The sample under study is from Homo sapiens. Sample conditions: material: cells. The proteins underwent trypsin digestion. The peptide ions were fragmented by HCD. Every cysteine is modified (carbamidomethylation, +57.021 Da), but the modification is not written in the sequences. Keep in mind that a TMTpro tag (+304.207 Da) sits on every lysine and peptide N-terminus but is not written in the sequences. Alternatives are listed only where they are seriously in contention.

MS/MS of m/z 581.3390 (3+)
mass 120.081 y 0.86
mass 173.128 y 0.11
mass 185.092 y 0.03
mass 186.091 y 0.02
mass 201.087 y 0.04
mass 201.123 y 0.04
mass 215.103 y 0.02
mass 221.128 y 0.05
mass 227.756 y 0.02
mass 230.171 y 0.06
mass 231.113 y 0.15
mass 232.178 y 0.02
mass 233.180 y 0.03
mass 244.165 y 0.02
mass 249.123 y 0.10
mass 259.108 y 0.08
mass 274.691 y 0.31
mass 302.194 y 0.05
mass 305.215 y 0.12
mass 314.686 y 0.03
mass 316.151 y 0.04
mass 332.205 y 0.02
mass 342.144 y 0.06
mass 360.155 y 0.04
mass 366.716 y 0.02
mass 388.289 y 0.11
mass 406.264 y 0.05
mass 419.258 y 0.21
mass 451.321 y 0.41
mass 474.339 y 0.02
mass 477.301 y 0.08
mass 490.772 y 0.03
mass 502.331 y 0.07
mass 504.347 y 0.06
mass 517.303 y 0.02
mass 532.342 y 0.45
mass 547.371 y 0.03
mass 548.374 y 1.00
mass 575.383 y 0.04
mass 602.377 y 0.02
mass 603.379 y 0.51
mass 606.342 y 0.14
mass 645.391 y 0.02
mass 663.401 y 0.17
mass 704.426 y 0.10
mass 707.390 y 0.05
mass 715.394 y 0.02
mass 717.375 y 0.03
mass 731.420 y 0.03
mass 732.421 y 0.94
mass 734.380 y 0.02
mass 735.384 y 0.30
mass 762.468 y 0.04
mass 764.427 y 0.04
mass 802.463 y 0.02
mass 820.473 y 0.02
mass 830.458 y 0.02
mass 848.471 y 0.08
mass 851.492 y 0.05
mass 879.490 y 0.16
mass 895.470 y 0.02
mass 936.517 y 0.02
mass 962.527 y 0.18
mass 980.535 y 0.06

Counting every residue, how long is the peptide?
It contains 10 residues.

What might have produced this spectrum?
NLAEFTVDPK (99%)

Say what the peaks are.
imm(F) 120.081 | internal-TV-CO 173.128 | internal-AE 201.087 | internal-TV 201.123 | internal-VD 215.103 | internal-FT-CO 221.128 | internal-FT-H2O 231.113 | internal-FT 249.123 | y2(2+) 274.691 | tag ion 305.215 | internal-TVD 316.151 | y3(2+) 332.205 | b1 419.258 | y1 451.321 | a2 504.347 | b2 532.342 | y2 548.374 | a3 575.383 | b3 603.379 | y3-H2O 645.391 | y3 663.401 | a4 704.426 | b4-NH3 715.394 | b4 732.421 | y4 762.468 | a5 851.492 | b5 879.490 | b6-H2O 962.527 | b6 980.535

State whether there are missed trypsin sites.
No, none.

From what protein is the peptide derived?
Filamin-B (FLNB, O75369), residues 664 to 673.

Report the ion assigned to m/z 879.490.
The ion b5 accounts for m/z 879.490: the first 5 residues (NLAEF), charge 1+.

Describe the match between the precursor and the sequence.
The theoretical m/z is 581.3375, which gives an error of +2.5 ppm.